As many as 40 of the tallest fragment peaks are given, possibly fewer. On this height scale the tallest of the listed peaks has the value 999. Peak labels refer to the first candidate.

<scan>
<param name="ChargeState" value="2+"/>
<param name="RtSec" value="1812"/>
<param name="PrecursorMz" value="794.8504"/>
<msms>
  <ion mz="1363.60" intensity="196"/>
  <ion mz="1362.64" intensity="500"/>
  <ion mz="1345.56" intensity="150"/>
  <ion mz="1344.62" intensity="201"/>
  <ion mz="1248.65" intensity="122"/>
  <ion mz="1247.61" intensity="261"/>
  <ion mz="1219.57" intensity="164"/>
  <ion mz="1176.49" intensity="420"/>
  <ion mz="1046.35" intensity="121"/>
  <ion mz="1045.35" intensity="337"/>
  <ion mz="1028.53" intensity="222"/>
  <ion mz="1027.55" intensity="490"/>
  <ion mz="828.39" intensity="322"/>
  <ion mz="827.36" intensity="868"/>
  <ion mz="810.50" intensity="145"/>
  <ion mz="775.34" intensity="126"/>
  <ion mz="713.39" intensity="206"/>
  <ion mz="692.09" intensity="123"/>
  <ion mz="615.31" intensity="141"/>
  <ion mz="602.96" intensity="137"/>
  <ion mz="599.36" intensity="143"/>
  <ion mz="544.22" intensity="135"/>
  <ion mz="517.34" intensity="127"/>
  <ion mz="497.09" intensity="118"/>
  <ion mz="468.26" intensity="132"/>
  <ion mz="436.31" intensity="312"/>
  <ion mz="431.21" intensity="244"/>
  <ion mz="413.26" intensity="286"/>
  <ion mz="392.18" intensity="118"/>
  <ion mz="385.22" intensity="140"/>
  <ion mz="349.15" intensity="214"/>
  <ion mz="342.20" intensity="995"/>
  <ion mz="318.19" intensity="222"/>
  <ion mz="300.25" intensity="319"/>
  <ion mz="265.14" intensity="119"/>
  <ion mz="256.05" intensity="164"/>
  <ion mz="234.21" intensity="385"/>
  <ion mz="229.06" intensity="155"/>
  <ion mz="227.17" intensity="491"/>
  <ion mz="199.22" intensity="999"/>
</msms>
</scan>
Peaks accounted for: 234.21 = y2 +SK; 349.15 = y3 +D; 436.31 = y4 +S; 599.36 = y5 +Y; 713.39 = y6 +N; 827.36 = y7 +N; 1045.35 = y8 +W(diox); 1176.49 = y9 +M; 1247.61 = y10 +A; 1362.64 = y11 +D; 227.17 = b2 +LL; 342.20 = b3 +D; 413.26 = b4 +A; 544.22 = b5 +M; 615.31 = y10-H2O²⁺; 1344.62 = y11-H2O; 199.22 = a2; 385.22 = a4; 828.39 = y7+i; 1046.35 = y8+i; 1248.65 = y10+i; 1363.60 = y11+i
ID: LLDAMW(diox)NNYSDSK
Chance of being right: 0.90
Molecular formula: C68H101N17O25S; Error: -0.8 ppm; Matched intensity: 70%; Cleavages seen: 10 of 12; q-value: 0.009; Protein's organism: Ruminiclostridium cellulolyticum; Order not shown by the fragments: S12-K13

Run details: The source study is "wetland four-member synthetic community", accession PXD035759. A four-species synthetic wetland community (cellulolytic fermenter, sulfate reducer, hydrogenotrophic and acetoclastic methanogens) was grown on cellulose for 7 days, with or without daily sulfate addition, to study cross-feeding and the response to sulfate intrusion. Sample conditions: organism: Ruminiclostridium cellulolyticum + Desulfovibrio vulgaris + Methanospirillum hungatei + Methanosaeta concilii; strain: H10 + Hildenborough + JF-1 + GP6; material: cells (quad-culture cell pellet); medium: modified VM medium with 10 g/L cellulose. Cleavage enzyme: trypsin. Mass spectrometer LTQ Orbitrap Elite, fragmentation HCD. MS2 resolution: low (0.5 m/z tolerance).